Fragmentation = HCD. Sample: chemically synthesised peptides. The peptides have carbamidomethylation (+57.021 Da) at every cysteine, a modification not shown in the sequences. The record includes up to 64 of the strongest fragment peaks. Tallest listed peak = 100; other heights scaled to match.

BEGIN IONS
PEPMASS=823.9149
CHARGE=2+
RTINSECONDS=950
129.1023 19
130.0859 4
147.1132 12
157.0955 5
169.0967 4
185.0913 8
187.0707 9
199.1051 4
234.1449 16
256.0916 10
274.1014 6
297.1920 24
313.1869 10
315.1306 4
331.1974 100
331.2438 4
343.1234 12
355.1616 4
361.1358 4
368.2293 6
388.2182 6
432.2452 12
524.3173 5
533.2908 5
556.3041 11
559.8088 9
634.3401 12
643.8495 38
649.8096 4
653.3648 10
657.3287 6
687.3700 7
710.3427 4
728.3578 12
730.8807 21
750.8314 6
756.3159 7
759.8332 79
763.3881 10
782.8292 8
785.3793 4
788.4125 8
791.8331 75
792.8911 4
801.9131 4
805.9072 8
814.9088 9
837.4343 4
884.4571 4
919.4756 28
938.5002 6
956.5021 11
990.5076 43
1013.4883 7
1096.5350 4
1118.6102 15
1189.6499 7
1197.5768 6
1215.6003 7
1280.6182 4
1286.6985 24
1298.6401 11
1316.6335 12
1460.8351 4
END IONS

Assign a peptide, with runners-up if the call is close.
ADSSPAKAGVETTTPSK
Certainty: 99%

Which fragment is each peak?
129.1023 y1-H2O, 130.0859 y1-NH3, 147.1132 y1, 157.0955 int. GV, 169.0967 int. PA, 185.0913 int. SP, 187.0707 b2, 234.1449 y2, 256.0916 b3-H2O, 274.1014 b3, 297.1920 int. PAK, 313.1869 y3-H2O, 331.1974 y3, 343.1234 b4-H2O, 361.1358 b4, 368.2293 int. PAKA, 432.2452 y4, 524.3173 int. PAKAGV, 533.2908 y5, 559.8088 y11^2, 634.3401 y6, 643.8495 y13^2, 649.8096 b14-H2O^2, 657.3287 b7, 687.3700 y14^2, 710.3427 b8-H2O, 728.3578 b8, 730.8807 y15^2, 763.3881 y7, 785.3793 b9, 814.9088 p-H2O^2, 884.4571 b10, 919.4756 y9, 990.5076 y10, 1013.4883 b11, 1096.5350 b12-H2O, 1118.6102 y11, 1189.6499 y12, 1197.5768 b13-H2O, 1215.6003 b13, 1286.6985 y13, 1298.6401 b14-H2O, 1316.6335 b14

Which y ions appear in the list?
y1, y2, y3, y4, y5, y6, y7, y9, y10, y11, y12, y13, y14 and y15.

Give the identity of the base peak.
Identity of m/z 331.1974: y3 - the last 3 residues (PSK), charge 1+.

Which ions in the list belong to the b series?
b2, b3, b4, b7, b8, b9, b10, b11, b13 and b14.